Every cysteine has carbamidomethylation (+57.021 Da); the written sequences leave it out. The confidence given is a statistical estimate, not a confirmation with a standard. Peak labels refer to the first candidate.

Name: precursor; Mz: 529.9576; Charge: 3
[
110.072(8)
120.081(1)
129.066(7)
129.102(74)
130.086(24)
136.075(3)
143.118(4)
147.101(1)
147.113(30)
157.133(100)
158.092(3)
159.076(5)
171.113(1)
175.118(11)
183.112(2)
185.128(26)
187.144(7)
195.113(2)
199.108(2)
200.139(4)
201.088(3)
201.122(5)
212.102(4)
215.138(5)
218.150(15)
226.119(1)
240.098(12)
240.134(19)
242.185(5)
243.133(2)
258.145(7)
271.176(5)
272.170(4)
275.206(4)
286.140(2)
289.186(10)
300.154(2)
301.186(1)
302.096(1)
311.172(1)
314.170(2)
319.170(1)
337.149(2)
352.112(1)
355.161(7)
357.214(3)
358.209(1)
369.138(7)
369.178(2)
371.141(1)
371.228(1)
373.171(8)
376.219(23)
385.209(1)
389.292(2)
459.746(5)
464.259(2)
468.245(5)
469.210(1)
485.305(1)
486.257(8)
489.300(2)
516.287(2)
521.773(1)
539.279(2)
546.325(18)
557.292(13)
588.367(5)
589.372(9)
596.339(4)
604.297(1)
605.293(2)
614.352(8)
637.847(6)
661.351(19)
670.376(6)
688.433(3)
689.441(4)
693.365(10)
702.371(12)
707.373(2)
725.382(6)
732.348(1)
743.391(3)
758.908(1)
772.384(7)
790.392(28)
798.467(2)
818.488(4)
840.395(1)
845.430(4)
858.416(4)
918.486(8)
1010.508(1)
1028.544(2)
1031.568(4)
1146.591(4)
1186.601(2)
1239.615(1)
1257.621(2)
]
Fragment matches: 157.133 a2+ | 129.102 y1-H2O+ | 147.113 y1+ | 790.392 y8+ | 185.128 b2+ | 130.086 y1-NH3+ | 376.219 y4+ | 661.351 y7+ | 240.134 int(EK-H2O) | 546.325 y6+ | 218.150 y2+ | 557.292 b5+ | 702.371 y13++ | 289.186 y3+ | 693.365 y13-H2O++ | 486.257 int(IEKN(+0.98)) | 918.486 y9+ | 373.171 int(EKN(+0.98)) | 258.145 int(EK) | 355.161 int(EKN(+0.98)-H2O) | 772.384 y8-H2O+ | 637.847 y12++ | 670.376 b6+ | 242.185 int(LK) | 215.138 int(IE-CO) | 201.122 y2-NH3+ | 271.176 y3-H2O+ | 459.746 y9++ | 159.076 int(SA) | 1031.568 y10+ | 200.139 y2-H2O+ | 1146.591 y11+ | 143.118 int(GI-CO) | 357.214 int(KN(+0.98)L) | 798.467 b7+ | 286.140 int(DGI) | 516.287 y10++ | 243.133 int(IE) | 539.279 b5-H2O+ | 314.170 b3+ | 464.259 b8++ | 489.300 y5+ | 521.773 b9++ | 371.228 int(IEK) | 358.209 y4-H2O+ | 485.305 int(KN(+0.98)LK) | 758.908 y14++ | 171.113 int(GI) | 302.096 int(EDG)
Possible identities:
#1 AIEKN(+0.98)LKEDGISAAK (confidence 99%)
Modified residues: deamidation on N5
Molecular formula: C68H118N18O25
Calculated monoisotopic mass: 1586.8516 Da
Precursor mass error: -0.4 ppm
Explained intensity: 76%
Cleavages seen: 14 of 14
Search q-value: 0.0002
Protein match: Guanine nucleotide-binding protein G(o) subunit alpha (Gnao1, P18872)
Residues: 18-32
Taxon: Mus musculus
Precursor neutral mass: 1586.851 Da
Order taken from the database: none

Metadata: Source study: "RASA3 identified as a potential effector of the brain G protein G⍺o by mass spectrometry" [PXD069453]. organism=Mus musculus. Digested with trypsin. What were the spectra measured on? Q Exactive Plus.